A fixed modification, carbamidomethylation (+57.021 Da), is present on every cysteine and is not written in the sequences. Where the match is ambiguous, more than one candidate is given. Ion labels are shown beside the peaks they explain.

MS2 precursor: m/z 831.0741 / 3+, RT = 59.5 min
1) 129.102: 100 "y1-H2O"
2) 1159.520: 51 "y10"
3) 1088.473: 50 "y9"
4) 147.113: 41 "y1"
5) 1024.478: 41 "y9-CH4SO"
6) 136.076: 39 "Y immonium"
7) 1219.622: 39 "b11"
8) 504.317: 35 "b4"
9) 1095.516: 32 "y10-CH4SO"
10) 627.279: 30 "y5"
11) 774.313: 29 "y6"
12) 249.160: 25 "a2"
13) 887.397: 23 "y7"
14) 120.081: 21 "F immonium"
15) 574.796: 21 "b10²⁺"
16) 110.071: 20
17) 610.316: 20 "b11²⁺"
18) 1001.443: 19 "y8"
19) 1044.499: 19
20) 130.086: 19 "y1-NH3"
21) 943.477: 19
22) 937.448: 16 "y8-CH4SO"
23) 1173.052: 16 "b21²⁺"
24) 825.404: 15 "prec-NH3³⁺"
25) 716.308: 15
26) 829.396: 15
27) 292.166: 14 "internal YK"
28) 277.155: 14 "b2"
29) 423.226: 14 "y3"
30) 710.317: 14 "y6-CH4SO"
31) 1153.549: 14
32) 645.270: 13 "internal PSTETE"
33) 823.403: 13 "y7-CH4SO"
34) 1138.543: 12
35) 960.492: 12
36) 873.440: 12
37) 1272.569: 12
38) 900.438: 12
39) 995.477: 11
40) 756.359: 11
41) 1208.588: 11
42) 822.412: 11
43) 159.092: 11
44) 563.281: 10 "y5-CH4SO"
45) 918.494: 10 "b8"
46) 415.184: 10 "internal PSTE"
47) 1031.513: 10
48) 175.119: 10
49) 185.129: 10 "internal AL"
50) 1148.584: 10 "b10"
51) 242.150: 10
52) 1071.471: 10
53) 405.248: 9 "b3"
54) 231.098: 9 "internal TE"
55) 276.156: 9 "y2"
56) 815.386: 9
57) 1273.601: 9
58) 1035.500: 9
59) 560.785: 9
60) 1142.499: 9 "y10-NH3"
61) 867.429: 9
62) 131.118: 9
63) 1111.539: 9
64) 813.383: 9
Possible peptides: {"IYKVPSTETEALASNLM[Oxidation]GM[Oxidation]FEK": "confident, 99%"}
Elemental formula: C109H175N25O37S2
Precursor mass error: -0.7 ppm
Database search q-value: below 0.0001
Observed mass: 2490.200 Da
Stretches of unproven order: I1-Y2, P5-E8, T9-E10, G18-M19

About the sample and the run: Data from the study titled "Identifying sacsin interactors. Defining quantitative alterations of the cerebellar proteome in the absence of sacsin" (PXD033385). Organisms in this study: Homo sapiens and Mus musculus. Proteins were subjected to digestion with trypsin. Frag. method: HCD.